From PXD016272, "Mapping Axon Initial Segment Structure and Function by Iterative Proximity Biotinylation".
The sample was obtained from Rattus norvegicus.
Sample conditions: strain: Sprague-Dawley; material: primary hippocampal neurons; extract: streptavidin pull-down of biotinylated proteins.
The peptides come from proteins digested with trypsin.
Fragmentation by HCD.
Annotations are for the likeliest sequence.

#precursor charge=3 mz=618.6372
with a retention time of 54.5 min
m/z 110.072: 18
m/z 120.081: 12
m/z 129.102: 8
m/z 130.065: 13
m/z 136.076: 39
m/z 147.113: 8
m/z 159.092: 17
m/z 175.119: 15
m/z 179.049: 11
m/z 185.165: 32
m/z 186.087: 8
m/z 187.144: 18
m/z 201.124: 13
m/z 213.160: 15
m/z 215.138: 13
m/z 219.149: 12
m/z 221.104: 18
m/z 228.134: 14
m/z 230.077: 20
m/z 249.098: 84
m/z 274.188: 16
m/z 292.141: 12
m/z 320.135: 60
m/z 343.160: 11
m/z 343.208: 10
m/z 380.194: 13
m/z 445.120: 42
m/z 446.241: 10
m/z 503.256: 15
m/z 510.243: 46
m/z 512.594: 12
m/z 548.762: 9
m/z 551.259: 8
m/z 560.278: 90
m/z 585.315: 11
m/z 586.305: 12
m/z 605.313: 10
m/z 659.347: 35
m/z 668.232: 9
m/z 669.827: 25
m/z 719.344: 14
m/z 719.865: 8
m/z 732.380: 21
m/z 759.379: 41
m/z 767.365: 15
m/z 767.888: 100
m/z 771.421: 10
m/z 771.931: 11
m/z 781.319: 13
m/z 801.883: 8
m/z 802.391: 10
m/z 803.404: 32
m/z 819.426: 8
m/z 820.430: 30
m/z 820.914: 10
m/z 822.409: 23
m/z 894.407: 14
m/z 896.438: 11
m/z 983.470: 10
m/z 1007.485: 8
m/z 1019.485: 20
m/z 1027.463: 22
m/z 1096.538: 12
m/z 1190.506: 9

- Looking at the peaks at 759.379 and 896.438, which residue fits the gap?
  The difference is 137.059, which corresponds to histidine (H), residue mass 137.059.

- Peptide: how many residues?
  Length: 16 residues.

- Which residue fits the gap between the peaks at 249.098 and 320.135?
  That is a gap of 71.037, so it matches alanine (A) (residue mass 71.037).

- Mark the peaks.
  y1 175.119 | y2 274.188 | y6 759.379 | y6²⁺ 380.194 | y7 896.438 | y9²⁺ 548.762 | y10²⁺ 605.313 | y11²⁺ 669.827 | y13²⁺ 767.888 | y14²⁺ 803.404 | b2 249.098 | b3 320.135 | y8-H2O 1007.485 | a2 221.104 | a3 292.141 | H immonium 110.072

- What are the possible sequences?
    [Gln->pyro-Glu]-QHAPVEIAEHPC[Carbamidomethyl]VEVR, confident